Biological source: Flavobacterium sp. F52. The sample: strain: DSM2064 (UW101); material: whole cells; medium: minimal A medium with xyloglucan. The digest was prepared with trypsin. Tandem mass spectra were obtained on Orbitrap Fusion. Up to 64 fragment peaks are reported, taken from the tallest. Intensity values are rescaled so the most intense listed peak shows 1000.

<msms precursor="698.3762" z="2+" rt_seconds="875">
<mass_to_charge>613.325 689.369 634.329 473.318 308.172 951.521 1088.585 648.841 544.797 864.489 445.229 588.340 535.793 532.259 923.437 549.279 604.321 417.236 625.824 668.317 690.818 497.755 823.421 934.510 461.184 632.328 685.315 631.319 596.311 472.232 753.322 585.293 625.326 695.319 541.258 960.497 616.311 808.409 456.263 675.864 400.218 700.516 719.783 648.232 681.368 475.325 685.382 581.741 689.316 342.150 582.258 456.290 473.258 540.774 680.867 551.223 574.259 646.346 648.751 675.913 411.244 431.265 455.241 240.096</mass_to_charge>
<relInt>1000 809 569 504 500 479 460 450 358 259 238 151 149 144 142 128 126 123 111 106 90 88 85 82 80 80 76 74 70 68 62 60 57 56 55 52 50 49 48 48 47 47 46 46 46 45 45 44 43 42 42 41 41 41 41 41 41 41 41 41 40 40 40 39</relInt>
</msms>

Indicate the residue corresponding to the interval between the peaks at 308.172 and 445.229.
Measured gap 137.057 versus residue mass 137.059: a match to histidine (H).

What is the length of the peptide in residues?
Number of residues: 12.

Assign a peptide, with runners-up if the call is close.
VAHHSYLDGLRK
Certainty: 99%

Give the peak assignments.
473.318 (y4); 588.340 (y5); 864.489 (y7); 951.521 (y8); 1088.585 (y9); 544.797 (y9^2); 613.325 (y10^2); 648.841 (y11^2); 308.172 (b3); 445.229 (b4); 532.259 (b5); 695.319 (b6); 808.409 (b7); 923.437 (b8); 625.326 (b11^2); 456.290 (y4-NH3); 934.510 (y8-NH3); 535.793 (y9-H2O^2); 604.321 (y10-H2O^2); 616.311 (b11-H2O^2); 417.236 (a4); 689.369 (parent-H2O^2)